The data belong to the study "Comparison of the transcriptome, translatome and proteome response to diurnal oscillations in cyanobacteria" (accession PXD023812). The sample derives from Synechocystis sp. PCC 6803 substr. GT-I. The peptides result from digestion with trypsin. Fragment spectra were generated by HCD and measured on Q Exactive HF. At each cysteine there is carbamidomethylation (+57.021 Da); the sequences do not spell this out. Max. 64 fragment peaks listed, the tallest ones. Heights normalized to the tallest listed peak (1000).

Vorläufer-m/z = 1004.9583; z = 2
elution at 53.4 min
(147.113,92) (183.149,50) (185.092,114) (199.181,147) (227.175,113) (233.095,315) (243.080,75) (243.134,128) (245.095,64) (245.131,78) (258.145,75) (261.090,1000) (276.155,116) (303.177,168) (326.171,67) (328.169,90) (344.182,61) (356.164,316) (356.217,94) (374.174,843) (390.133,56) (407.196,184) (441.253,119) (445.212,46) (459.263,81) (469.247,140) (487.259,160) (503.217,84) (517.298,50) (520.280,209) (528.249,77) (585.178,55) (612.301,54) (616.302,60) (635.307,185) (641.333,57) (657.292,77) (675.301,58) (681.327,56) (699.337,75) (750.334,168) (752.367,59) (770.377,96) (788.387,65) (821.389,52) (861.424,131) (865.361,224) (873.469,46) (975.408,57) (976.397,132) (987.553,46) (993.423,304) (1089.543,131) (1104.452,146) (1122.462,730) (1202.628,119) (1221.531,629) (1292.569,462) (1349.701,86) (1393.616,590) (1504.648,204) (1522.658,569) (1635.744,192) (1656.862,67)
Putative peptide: EMLIETAVEQDDDLMEK - confident
Mods: none
Molecular formula: C83H137N19O34S2
Intensity explained: 82%
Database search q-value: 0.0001
From protein: Elongation factor G 1 (fusA, P28371)
Protein positions: 211-227
Protein's organism: Synechocystis sp.
Observed mass: 2007.902 Da
Residues the ladder does not order: E1-M2
Fragment matches: [(261.090, "b2"), (374.174, "b3"), (1122.462, "y9"), (1221.531, "y10"), (1393.616, "y12"), (1522.658, "y13"), (1292.569, "y11"), (356.164, "b3-18"), (233.095, "a2"), (993.423, "y8"), (865.361, "y7"), (520.280, "y4"), (1504.648, "y13-18"), (1635.744, "y14"), (635.307, "y5"), (407.196, "y3"), (750.334, "y6"), (487.259, "b4"), (199.181, "internal LI-28"), (1104.452, "y9-18"), (469.247, "b4-18"), (976.397, "y8-17"), (243.134, "internal IE"), (276.155, "y2"), (227.175, "internal LI"), (770.377, "b7-18"), (356.217, "internal LIE"), (147.113, "y1"), (459.263, "a4"), (245.131, "internal ML"), (258.145, "y2-18"), (699.337, "b6-18"), (243.080, "b2-18"), (326.171, "internal IET-18"), (788.387, "b7"), (344.182, "internal IET"), (616.302, "b5"), (975.408, "y8-18")]